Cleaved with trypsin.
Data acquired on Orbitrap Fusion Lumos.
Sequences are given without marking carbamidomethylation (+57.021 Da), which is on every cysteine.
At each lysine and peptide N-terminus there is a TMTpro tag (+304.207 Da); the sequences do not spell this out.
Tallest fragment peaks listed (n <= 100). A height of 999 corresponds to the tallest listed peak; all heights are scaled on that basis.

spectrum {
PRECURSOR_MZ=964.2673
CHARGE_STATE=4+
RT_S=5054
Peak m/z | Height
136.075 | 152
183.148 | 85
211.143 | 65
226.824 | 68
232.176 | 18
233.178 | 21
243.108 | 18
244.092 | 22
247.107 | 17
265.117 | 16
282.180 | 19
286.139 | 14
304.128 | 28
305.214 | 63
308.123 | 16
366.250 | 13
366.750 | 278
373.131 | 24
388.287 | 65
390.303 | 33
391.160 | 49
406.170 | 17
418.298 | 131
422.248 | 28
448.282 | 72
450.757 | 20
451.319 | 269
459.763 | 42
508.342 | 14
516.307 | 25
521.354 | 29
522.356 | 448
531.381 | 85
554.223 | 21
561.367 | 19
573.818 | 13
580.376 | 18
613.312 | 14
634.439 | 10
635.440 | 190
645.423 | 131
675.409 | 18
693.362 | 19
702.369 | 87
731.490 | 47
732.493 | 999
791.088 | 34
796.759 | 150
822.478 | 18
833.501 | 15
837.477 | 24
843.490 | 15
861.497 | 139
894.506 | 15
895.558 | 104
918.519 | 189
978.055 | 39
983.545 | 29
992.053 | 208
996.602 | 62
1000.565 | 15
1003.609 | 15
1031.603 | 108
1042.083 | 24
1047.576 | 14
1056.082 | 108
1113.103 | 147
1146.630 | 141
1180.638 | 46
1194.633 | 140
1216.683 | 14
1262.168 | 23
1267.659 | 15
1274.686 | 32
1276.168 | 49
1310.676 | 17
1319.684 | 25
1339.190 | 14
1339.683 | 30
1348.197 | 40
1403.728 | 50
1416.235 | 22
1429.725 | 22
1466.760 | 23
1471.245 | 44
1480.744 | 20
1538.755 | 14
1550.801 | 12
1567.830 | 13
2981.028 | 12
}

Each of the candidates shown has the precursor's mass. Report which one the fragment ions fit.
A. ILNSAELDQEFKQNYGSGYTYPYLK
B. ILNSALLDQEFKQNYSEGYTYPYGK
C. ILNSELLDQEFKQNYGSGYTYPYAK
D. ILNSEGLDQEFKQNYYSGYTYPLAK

D
b and y ions matched to peaks: 4 for A, 5 for B, 6 for C and 27 for D.

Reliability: 99%
Assignments: 451.319 y1, 522.356 y2, 635.440 y3, 732.493 y4, 366.750 y4^2, 895.558 y5, 448.282 y5^2, 996.602 y6, 1216.683 y8, 418.298 b1, 531.381 b2, 645.423 b3, 861.497 b5, 918.519 b6, 1031.603 b7, 1146.630 b8, 1274.686 b9, 1403.728 b10, 1550.801 b11, 992.053 b12^2, 1056.082 b13^2, 1113.103 b14^2, 1194.633 b15^2, 1276.168 b16^2, 1319.684 b17^2, 1348.197 b18^2, 1429.725 b19^2, 843.490 b5-H2O, 983.545 b12-NH3^2, 1047.576 b13-NH3^2, 1267.659 b16-NH3^2, 1310.676 b17-H2O^2, 1339.190 b18-H2O^2, 1339.683 b18-NH3^2, 1471.245 b20-H2O^2, 390.303 a1, 833.501 a5, 1003.609 a7, 183.148 int(PL-CO), 211.143 int(PL), 243.108 int(QN), 244.092 int(DQ), 247.107 int(YT-H2O), 265.117 int(YT), 282.180 int(PLA), 286.139 int(GLD), 308.123 int(YSG), 406.170 int(QNY), 561.367 int(KQ), 580.376 int(FK), 675.409 int(KQN), 822.478 int(FKQN), 837.477 int(QEFK), 136.075 immonium Y, 305.214 tag ion